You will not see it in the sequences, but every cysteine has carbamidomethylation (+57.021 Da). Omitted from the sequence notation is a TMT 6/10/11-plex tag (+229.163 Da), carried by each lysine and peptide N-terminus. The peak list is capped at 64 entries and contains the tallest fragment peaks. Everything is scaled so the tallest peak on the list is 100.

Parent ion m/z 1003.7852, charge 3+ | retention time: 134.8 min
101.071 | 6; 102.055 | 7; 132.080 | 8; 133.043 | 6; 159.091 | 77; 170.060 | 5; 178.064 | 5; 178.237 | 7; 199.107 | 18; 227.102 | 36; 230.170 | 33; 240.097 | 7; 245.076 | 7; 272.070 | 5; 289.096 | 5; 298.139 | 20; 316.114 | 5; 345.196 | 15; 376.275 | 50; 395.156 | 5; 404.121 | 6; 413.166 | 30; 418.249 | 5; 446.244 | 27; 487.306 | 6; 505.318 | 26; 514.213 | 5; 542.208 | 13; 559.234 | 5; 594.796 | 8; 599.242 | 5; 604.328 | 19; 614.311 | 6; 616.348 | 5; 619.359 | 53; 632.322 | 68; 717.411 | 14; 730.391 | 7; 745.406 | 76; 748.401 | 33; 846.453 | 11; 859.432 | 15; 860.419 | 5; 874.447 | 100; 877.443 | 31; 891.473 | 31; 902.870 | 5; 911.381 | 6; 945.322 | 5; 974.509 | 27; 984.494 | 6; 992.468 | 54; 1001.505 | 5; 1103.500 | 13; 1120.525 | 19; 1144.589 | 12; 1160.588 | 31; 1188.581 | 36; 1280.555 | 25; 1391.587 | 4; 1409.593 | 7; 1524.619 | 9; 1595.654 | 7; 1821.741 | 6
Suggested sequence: DTWLEQWPEADECQDEENEK [very high]
PTMs: only the fixed ones | Calculated mass: 3008.3388 Da | Explained intensity: 88% | Bond coverage: 17 of 19 | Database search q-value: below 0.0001 | Measured neutral mass: 3008.334 Da
Fragment matches: 376.275 y1 +K, 505.318 y2 +E, 619.359 y3 +N, 748.401 y4 +E, 877.443 y5 +E, 992.468 y6 +D, 1120.525 y7 +Q, 1280.555 y8 +C, 1409.593 y9 +E, 1524.619 y10 +D, 1595.654 y11 +A, 1821.741 y13 +PE, 911.381 y13 2+, 345.196 b1 +D, 446.244 b2 +T, 632.322 b3 +W, 745.406 b4 +L, 874.447 b5 +E, 1188.581 b7 +QW, 487.306 y2-H2O, 730.391 y4-H2O, 859.432 y5-H2O, 860.419 y5-NH3, 1103.500 y7-NH3, 1391.587 y9-H2O, 902.870 y13-NH3 2+, 614.311 b3-H2O, 984.494 b6-H2O, 418.249 a2, 604.328 a3, 717.411 a4, 846.453 a5, 1160.588 a7, 199.107 int PE-CO, 227.102 int PE, 245.076 int DE, 289.096 int CQ, 298.139 int PEA, 316.114 int EAD, 404.121 int CQD, 413.166 int PEAD, 542.208 int PEADE, 101.071 imm(Q), 102.055 imm(E), 133.043 imm(C(cam)), 159.091 imm(W), 230.170 cleaved tag

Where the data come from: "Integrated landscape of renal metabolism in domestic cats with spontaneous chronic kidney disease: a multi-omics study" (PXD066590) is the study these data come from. Biological source: Felis catus. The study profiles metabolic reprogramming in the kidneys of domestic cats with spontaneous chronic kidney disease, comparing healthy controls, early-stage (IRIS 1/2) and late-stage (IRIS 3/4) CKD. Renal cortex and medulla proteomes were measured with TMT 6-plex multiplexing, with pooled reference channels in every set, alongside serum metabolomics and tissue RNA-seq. Experimental condition: material: kidney cortex. Enzyme: trypsin. Instrument: Orbitrap Fusion Lumos.